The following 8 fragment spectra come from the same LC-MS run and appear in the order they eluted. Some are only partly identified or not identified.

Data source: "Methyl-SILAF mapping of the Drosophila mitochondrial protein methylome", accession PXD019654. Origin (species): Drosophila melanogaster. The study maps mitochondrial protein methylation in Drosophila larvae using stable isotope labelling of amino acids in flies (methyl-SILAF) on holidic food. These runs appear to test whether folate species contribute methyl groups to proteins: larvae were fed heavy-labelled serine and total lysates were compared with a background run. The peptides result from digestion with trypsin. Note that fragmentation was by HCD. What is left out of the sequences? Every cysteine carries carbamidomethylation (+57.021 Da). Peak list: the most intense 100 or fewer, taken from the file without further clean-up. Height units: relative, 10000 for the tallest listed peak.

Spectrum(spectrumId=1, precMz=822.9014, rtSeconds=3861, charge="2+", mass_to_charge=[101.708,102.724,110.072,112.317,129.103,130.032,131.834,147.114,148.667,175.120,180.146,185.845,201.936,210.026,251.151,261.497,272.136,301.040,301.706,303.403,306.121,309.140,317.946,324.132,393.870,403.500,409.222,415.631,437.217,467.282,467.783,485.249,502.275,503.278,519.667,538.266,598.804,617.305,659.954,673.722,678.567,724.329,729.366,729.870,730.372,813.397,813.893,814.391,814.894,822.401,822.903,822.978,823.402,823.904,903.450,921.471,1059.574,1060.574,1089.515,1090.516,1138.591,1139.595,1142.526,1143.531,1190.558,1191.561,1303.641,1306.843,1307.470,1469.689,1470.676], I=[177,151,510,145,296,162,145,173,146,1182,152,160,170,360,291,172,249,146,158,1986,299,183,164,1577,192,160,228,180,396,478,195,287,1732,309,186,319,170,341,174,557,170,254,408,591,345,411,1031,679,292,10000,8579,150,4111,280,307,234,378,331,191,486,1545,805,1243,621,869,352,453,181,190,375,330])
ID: GEHLTGEFRDNVNR as its M+1 isotope - secure, 99%
Protein's organism: Drosophila melanogaster
Ion assignments:
- 110.07: imm. H
- 175.12: y1
- 251.15: internal HL
- 272.14: y2-NH3
- 306.12: b3-H2O
- 324.13: b3
- 409.22: a4
- 437.22: b4
- 485.25: y4-NH3
- 502.28: y4
- 503.28: y4 iso1
- 538.27: b5
- 617.31: y5
- 724.33: b7
- 729.37: y12(2+)
- 729.87: y12(2+) iso1
- 730.37: y12(2+) iso2
- 813.40: precursor-H2O(2+)
- 813.89: precursor-NH3(2+)
- 814.39: precursor-NH3(2+) iso1
- 814.89: precursor-NH3(2+) iso2
- 822.40: precursor(2+)
- 822.90: precursor(2+) iso1
- 823.40: precursor(2+) iso2
- 823.90: precursor(2+) iso3
- 903.45: y7-NH3
- 1089.52: y9-NH3
- 1090.52: y9-NH3 iso1
- 1142.53: b10
- 1143.53: b10 iso1
- 1190.56: y10-NH3
- 1191.56: y10-NH3 iso1
- 1303.64: y11-NH3
- 1469.69: b13

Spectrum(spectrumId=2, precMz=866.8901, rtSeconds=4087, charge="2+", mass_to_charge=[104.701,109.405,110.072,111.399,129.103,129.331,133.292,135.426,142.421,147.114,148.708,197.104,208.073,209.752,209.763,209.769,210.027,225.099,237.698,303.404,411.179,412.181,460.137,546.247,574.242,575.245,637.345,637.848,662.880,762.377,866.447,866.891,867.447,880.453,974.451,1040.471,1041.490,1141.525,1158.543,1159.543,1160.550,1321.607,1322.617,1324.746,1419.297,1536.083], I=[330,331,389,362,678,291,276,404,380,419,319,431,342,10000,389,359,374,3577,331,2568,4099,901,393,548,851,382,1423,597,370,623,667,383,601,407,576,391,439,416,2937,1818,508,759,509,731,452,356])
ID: SHWYPSPDAGTSGNQK as its M+1 isotope - probable, 90%
Protein's organism: Drosophila melanogaster
Ion assignments:
- 110.07: imm. H
- 129.10: y1-H2O
- 147.11: y1
- 197.10: a2
- 225.10: b2
- 411.18: b3
- 412.18: b3 iso1
- 546.25: a4
- 574.24: b4
- 575.25: b4 iso1
- 762.38: y8
- 974.45: y10
- 1141.53: y12-NH3
- 1158.54: y12
- 1159.54: y12 iso1
- 1160.55: y12 iso2
- 1321.61: y13
- 1322.62: y13 iso1

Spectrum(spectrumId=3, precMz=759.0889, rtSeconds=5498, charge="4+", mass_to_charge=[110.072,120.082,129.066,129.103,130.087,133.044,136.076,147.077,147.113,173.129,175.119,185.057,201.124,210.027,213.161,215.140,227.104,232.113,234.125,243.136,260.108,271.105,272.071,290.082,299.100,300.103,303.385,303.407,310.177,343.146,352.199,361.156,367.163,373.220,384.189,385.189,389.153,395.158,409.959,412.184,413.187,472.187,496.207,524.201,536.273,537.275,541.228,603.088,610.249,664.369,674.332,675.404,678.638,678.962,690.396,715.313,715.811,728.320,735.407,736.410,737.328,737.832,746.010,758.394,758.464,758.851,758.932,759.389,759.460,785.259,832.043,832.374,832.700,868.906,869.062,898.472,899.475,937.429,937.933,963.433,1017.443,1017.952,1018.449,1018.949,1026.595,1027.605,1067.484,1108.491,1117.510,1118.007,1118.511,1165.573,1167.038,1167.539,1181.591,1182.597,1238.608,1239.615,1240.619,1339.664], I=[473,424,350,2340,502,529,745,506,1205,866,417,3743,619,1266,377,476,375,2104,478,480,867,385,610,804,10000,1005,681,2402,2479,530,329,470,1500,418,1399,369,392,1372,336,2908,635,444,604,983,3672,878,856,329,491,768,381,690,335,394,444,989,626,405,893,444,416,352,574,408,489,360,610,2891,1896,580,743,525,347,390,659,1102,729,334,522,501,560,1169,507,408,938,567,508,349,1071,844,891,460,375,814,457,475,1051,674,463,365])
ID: SN[Ammonia-loss]NLECVTVCHMHTEGPGEYAKPEYK - favoured, 65% / SNN[Ammonia-loss]LECVTVCHMHTEGPGEYAKPEYK - outside chance, 5%
The site of the modification is ambiguous.
Ion assignments for the leading candidate:
- 110.07: imm. H
- 129.10: y1-H2O
- 130.09: y1-NH3
- 133.04: imm. C(cam)
- 136.08: imm. Y
- 147.08: y2-NH3(2+)
- 147.11: y1
- 173.13: internal VT-CO
- 185.06: b2
- 201.12: internal VT
- 215.14: internal LE-CO
- 227.10: internal PE
- 232.11: internal CV-CO
- 243.14: internal LE
- 260.11: internal CV
- 271.11: a3
- 272.07: internal EC-H2O
- 290.08: internal EC
- 299.10: b3
- 300.10: b3 iso1
- 310.18: y2
- 343.15: internal CVT-H2O
- 361.16: internal CVT
- 384.19: a4
- 385.19: a4 iso1
- 389.15: internal ECV
- 395.16: b4-NH3
- 412.18: b4
- 413.19: b4 iso1
- 524.20: b5-NH3
- 536.27: y4
- 537.28: y4 iso1
- 541.23: b5
- 664.37: y5
- 678.64: y17(3+)
- 735.41: y6
- 736.41: y6 iso1
- 737.33: y25(4+)
- 868.91: y15(2+)
- 898.47: y7
- 899.48: y7 iso1
- 937.43: y16(2+)
- 937.93: y16(2+) iso1
- 1017.44: y17(2+)
- 1017.95: y17(2+) iso1
- 1018.45: y17(2+) iso2
- 1018.95: y17(2+) iso3
- 1117.51: y19(2+)
- 1118.01: y19(2+) iso1
- 1118.51: y19(2+) iso2
- 1167.04: y20(2+)
- 1167.54: y20(2+) iso1
- 1181.59: y10
- 1182.60: y10 iso1
- 1238.61: y11
- 1239.62: y11 iso1
- 1240.62: y11 iso2

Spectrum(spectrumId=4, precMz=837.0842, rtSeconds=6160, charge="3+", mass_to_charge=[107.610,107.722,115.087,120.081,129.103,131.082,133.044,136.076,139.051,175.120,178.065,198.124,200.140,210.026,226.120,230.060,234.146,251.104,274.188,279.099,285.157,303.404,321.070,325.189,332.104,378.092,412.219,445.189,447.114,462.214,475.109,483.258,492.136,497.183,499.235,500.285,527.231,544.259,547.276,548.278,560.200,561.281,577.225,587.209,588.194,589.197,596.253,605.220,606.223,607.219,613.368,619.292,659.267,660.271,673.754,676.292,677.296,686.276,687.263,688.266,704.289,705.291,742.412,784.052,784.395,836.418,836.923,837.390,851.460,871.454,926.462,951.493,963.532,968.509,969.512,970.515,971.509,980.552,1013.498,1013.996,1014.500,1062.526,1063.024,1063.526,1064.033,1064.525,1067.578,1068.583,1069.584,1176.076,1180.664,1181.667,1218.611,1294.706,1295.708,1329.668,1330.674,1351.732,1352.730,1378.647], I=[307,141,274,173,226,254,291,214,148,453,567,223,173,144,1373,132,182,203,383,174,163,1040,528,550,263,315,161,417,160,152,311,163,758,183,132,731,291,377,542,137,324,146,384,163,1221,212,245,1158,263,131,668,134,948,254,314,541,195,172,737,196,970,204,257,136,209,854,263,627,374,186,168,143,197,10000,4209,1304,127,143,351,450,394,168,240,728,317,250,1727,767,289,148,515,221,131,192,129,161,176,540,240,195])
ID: SAPQVSSFVNLCGVSHYKPSESK as its M+1 isotope - probable, 90%
Ion assignments:
- 120.08: imm. F
- 129.10: y1-H2O
- 131.08: a2
- 133.04: imm. C(cam)
- 136.08: imm. Y
- 234.15: y2
- 483.26: b5
- 547.28: y5
- 548.28: y5 iso1
- 926.46: y16(2+)
- 1013.50: y18(2+)
- 1014.00: y18(2+) iso1
- 1014.50: y18(2+) iso2
- 1062.53: y9
- 1063.02: y19(2+)
- 1063.53: y19(2+) iso1
- 1064.03: y19(2+) iso2
- 1064.53: y19(2+) iso3
- 1218.61: y11
- 1378.65: y12

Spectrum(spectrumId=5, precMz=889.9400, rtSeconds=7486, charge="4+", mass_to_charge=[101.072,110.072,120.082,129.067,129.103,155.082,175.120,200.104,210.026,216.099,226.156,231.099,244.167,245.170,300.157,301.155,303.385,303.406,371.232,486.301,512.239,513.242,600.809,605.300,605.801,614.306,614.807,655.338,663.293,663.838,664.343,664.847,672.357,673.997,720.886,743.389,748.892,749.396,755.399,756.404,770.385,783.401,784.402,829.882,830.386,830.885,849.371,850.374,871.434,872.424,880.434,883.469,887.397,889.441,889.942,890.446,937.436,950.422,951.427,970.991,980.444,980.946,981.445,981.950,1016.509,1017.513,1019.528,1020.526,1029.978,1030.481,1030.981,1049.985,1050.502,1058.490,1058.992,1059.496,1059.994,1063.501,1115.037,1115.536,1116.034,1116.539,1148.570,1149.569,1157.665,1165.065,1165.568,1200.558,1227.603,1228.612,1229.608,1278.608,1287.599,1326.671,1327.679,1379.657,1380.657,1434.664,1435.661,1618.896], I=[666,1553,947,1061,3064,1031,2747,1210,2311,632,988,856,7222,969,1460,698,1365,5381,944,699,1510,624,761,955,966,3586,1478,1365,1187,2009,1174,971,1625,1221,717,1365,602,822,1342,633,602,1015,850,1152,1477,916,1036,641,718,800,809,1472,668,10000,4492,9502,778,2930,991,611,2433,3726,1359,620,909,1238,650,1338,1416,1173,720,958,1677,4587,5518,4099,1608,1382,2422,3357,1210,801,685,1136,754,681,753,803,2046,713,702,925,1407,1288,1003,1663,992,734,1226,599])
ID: IKEFHDINTEVLGVSVDSHFSHLTWCNVDR as its M+2 isotope - secure, 99%
Protein's organism: Drosophila melanogaster
Ion assignments:
- 110.07: imm. H
- 120.08: imm. F
- 175.12: y1
- 371.23: b3
- 605.30: b10-H2O(2+)
- 605.80: b10-H2O(2+) iso1
- 614.31: b10(2+)
- 614.81: b10(2+) iso1
- 663.29: y5
- 663.84: b11(2+)
- 664.34: b11(2+) iso1
- 664.85: b11(2+) iso2
- 748.89: b13(2+)
- 749.40: b13(2+) iso1
- 770.39: b6
- 829.88: y13(2+)
- 830.39: y13(2+) iso1
- 830.89: y13(2+) iso2
- 849.37: y6
- 850.37: y6 iso1
- 883.47: b7
- 887.40: y14(2+)
- 889.44: precursor(4+)
- 950.42: y7
- 951.43: y7 iso1
- 980.44: y16(2+)
- 980.95: y16(2+) iso1
- 981.45: y16(2+) iso2
- 981.95: y16(2+) iso3
- 1029.98: y17(2+)
- 1030.48: y17(2+) iso1
- 1030.98: y17(2+) iso2
- 1049.99: y18-NH3(2+)
- 1058.49: y18(2+)
- 1058.99: y18(2+) iso1
- 1059.50: y18(2+) iso2
- 1059.99: y18(2+) iso3
- 1063.50: y8
- 1115.04: y19(2+)
- 1115.54: y19(2+) iso1
- 1116.03: y19(2+) iso2
- 1116.54: y19(2+) iso3
- 1200.56: y9
- 1227.60: b10
- 1228.61: b10 iso1
- 1229.61: b10 iso2
- 1287.60: y10
- 1326.67: b11
- 1327.68: b11 iso1
- 1434.66: y11
- 1435.66: y11 iso1

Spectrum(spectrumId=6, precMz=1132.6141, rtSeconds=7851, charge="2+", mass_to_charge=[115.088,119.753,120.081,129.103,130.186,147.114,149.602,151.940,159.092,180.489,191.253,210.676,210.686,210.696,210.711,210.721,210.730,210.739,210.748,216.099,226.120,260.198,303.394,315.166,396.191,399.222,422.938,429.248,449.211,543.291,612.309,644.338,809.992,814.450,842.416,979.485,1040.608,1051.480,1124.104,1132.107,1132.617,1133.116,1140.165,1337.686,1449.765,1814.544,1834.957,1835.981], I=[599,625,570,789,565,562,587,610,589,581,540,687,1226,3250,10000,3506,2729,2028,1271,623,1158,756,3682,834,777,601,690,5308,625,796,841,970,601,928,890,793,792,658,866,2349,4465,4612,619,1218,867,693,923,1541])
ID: REGWLAEHMLILGITNPQGK as its M+1 isotope - probable, 90%
Protein's organism: Drosophila melanogaster
Ion assignments:
- 129.10: y1-H2O
- 147.11: y1
- 159.09: imm. W
- 315.17: y3-NH3
- 429.25: y4
- 543.29: y5
- 612.31: b10(2+)
- 644.34: y6
- 814.45: y8
- 842.42: b7
- 979.49: b8
- 1040.61: y10
- 1132.11: precursor(2+)
- 1132.62: precursor(2+) iso1
- 1133.12: precursor(2+) iso2
- 1449.77: b12
- 1834.96: b16

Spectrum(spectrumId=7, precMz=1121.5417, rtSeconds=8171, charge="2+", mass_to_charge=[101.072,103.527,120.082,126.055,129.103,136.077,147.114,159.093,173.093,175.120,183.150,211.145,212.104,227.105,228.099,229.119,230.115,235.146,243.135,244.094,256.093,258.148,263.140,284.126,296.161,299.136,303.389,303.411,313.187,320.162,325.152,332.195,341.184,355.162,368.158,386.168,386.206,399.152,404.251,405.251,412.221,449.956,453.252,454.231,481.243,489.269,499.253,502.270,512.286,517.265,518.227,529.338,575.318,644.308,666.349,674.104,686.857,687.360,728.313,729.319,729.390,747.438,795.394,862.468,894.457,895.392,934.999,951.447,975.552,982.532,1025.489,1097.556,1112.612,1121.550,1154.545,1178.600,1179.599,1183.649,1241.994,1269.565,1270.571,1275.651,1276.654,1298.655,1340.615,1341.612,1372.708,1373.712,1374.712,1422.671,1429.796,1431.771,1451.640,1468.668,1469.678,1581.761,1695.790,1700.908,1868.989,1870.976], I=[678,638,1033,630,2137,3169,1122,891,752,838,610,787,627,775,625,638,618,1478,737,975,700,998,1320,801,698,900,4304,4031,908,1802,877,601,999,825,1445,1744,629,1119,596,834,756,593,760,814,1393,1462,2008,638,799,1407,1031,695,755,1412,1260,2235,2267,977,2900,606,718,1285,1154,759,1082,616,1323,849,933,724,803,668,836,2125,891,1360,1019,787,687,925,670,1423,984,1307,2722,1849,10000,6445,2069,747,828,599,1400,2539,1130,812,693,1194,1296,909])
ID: VYGLNNIQADEMVEFS[Formyl]SGLK - probable, 85%
Protein's organism: Drosophila melanogaster
Ion assignments:
- 101.07: imm. Q
- 120.08: imm. F
- 129.10: y1-H2O
- 136.08: imm. Y
- 147.11: y1
- 235.15: a2
- 258.15: internal SGL
- 263.14: b2
- 313.19: internal IQA
- 320.16: b3
- 404.25: y4
- 644.31: b6-NH3
- 666.35: y6
- 795.39: y7
- 894.46: y8
- 1025.49: y9
- 1121.55: precursor(2+)
- 1154.55: y10
- 1269.57: y11
- 1270.57: y11 iso1
- 1340.62: y12
- 1341.61: y12 iso1
- 1451.64: y13-NH3
- 1468.67: y13
- 1469.68: y13 iso1
- 1581.76: y14
- 1695.79: y15

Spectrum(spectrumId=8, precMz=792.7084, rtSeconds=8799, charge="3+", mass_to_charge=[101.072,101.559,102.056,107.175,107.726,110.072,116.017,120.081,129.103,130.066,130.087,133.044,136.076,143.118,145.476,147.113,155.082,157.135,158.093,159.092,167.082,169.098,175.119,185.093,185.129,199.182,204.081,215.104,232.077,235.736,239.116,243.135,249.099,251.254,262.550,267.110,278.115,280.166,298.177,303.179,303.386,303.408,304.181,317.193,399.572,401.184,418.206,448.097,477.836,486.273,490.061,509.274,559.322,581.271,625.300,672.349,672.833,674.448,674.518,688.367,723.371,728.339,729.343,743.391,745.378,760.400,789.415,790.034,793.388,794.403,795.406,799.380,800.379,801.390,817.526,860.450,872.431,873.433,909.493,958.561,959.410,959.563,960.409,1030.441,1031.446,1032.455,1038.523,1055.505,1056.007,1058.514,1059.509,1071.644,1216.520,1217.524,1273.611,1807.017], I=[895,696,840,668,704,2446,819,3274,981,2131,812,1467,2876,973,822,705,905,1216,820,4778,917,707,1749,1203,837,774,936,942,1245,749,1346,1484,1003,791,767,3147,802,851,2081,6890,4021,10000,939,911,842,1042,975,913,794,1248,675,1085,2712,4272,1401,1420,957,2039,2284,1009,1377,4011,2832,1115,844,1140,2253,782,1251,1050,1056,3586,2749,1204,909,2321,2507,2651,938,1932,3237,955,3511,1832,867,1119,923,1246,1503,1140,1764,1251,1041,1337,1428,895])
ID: FPQLWAEWVDAACAFYDQR as its M+3 isotope - secure, 99%
Ion assignments:
- 101.07: imm. Q
- 102.06: imm. E
- 120.08: imm. F
- 133.04: imm. C(cam)
- 136.08: imm. Y
- 158.09: y1-NH3
- 159.09: imm. W
- 175.12: y1
- 303.18: y2
- 304.18: y2 iso1
- 401.18: y3-NH3
- 418.21: y3
- 486.27: b4
- 581.27: y4
- 672.35: b5
- 728.34: y5
- 729.34: y5 iso1
- 743.39: b6
- 799.38: y6
- 800.38: y6 iso1
- 872.43: b7
- 873.43: b7 iso1
- 959.41: y7
- 960.41: y7 iso1
- 1030.44: y8
- 1031.45: y8 iso1
- 1032.46: y8 iso2
- 1058.51: b8
- 1059.51: b8 iso1
- 1216.52: y10
- 1217.52: y10 iso1